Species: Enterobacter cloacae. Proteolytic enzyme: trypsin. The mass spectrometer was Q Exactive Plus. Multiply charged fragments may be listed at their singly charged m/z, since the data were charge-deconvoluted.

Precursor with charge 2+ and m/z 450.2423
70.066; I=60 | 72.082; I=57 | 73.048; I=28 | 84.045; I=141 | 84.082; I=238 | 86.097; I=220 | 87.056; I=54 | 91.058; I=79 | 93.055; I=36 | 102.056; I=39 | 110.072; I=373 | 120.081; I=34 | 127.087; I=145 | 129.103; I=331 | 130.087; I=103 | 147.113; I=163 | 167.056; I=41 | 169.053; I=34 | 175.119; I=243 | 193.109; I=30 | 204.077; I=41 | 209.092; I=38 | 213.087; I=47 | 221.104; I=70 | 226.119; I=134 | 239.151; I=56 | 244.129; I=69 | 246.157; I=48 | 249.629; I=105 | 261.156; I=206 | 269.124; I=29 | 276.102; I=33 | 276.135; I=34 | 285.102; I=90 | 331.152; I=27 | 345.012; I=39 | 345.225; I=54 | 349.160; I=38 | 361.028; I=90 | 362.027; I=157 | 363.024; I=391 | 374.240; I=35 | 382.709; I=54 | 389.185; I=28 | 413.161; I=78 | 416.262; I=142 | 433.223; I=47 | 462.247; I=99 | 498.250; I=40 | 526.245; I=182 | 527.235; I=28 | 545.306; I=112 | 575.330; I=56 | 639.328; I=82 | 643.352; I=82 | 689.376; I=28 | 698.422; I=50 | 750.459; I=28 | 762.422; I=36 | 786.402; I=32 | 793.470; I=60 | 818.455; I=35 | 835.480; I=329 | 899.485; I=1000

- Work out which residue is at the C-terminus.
  Residue: lysine (K).

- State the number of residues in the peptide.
  A total of 7 residues.

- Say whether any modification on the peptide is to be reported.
  Yes, the following: oxidation on M2.

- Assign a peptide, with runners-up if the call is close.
  1) HM(+15.99)QIINK, 99%

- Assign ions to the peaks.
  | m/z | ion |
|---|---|
| 84.045 | immonium Q-NH3 |
| 84.082 | immonium K-NH3 |
| 86.097 | immonium L/I |
| 87.056 | immonium N |
| 110.072 | immonium H |
| 129.103 | y1-H2O |
| 130.087 | y1-NH3 |
| 147.113 | y1 |
| 221.104 | b2-CH4SO |
| 244.129 | y2-NH3 |
| 261.156 | y2 |
| 285.102 | b2 |
| 374.240 | y3 |
| 389.185 | M(+15.99)QI internal |
| 413.161 | b3 |
| 462.247 | b4-CH4SO |
| 498.250 | a4 |
| 526.245 | b4 |
| 575.330 | b5-CH4SO |
| 639.328 | b5 |
| 689.376 | b6-CH4SO |
| 698.422 | y6-CH4SO |
| 762.422 | y6 |
| 899.485 | parent |

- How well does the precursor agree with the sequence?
  Calculated m/z: 450.2420; error: +0.6 ppm.